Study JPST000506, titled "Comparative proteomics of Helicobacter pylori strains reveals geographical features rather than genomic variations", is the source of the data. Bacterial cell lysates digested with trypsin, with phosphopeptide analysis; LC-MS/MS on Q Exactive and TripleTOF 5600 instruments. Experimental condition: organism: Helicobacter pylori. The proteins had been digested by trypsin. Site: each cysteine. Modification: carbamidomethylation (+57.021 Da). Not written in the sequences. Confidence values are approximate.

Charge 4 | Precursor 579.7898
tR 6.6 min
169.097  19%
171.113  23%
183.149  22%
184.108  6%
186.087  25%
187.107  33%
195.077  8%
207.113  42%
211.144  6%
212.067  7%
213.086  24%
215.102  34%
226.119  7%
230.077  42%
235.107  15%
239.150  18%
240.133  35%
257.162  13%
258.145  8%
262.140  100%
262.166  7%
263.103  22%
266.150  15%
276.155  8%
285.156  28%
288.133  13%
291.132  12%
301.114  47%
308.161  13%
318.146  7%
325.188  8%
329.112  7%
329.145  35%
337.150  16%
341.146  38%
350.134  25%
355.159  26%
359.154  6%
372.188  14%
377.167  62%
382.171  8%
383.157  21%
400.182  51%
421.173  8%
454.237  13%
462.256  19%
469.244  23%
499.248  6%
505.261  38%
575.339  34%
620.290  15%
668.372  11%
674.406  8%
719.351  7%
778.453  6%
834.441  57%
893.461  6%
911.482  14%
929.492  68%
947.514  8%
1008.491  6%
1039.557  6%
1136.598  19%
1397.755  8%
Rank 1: VDNAVASFDPDQKPIVDKDDK
Posterior probability: 99%
Mods: none; Chemical formula: C100H158N26O37; Monoisotopic mass: 2315.1281 Da; Precursor error: +0.9 ppm; Bond coverage: 10 of 20; From protein: Cag pathogenicity island protein 26 (cagA, A0A2Z5W9U8); Species: Helicobacter pylori; Order not shown by the fragments: V1-D2, A6-K13, P14-I15, D20-K21
Fragment annotation: 187.11: a2+, 215.10: b2+, 240.13: int VAS-H2O, 258.15: int VAS, 262.14: y2+, 285.16: int NAV, 301.11: int DNA, 329.15: b3+, 341.15: int PDQ, 350.13: int SFD, 359.15: y3-H2O+, 372.19: a4+, 377.17: y3+, 382.17: b4-H2O+, 383.16: b4-NH3+, 400.18: b4+, 421.17: int ASFD, 469.24: int PDQK, 499.25: b5+, 505.26: y4+, 620.29: y5+, 719.35: y6+, 911.48: y8-H2O+, 929.49: y8+